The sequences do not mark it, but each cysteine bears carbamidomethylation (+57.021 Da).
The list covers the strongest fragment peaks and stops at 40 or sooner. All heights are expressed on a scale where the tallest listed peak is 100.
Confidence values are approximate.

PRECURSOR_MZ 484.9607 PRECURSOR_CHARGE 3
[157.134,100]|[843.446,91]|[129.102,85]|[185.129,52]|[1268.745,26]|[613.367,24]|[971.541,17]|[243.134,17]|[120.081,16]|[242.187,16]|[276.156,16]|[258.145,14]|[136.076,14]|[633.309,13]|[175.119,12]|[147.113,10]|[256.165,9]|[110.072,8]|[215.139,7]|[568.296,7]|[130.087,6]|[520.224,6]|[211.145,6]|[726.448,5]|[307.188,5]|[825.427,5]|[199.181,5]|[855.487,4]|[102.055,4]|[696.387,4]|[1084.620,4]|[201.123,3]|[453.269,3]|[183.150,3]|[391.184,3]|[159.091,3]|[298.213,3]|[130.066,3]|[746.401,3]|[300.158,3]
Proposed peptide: ALALLKPILEDEK (prob. 0.99)
Chemical formula: C67H117N15O20
Theoretical neutral mass: 1451.8599 Da
Mass error: +0.2 ppm
Matched intensity: 83%
Bond coverage: 11 of 12
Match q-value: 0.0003
From protein: DNA polymerase I (polA, A0A7H8UB50)
Location: 403-415
Fragment matches: 102.055 -> imm(E) | 129.102 -> y1-H2O | 130.066 -> y2-NH3++ | 130.087 -> y1-NH3 | 147.113 -> y1 | 157.134 -> a2 | 183.150 -> internal PI-CO | 185.129 -> b2 | 211.145 -> internal PI | 215.139 -> internal LE-CO | 242.187 -> internal LK | 243.134 -> internal LE | 256.165 -> b3 | 258.145 -> y2-H2O | 276.156 -> y2 | 298.213 -> internal LAL | 391.184 -> y3 | 453.269 -> internal PILE | 520.224 -> y4 | 568.296 -> internal PILED | 633.309 -> y5 | 746.401 -> y6 | 825.427 -> y7-H2O | 843.446 -> y7 | 971.541 -> y8 | 1084.620 -> y9 | 1268.745 -> y11

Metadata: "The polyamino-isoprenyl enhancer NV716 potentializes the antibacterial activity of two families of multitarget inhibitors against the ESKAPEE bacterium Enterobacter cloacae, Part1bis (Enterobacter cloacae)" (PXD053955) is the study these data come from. The analysed material came from Enterobacter cloacae. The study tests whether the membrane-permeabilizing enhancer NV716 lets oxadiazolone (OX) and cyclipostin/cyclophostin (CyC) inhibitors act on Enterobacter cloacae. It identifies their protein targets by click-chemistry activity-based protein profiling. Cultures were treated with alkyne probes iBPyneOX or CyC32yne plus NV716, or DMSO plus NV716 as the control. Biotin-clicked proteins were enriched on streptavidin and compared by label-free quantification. The sample: strain: ATCC 23355; material: cell lysate; extract: streptavidin enrichment of click-labelled proteins. The proteins had been digested by trypsin. Spectrometer: Q Exactive Plus. Where isotope peaks gave a fragment's charge, it was converted to its singly charged m/z.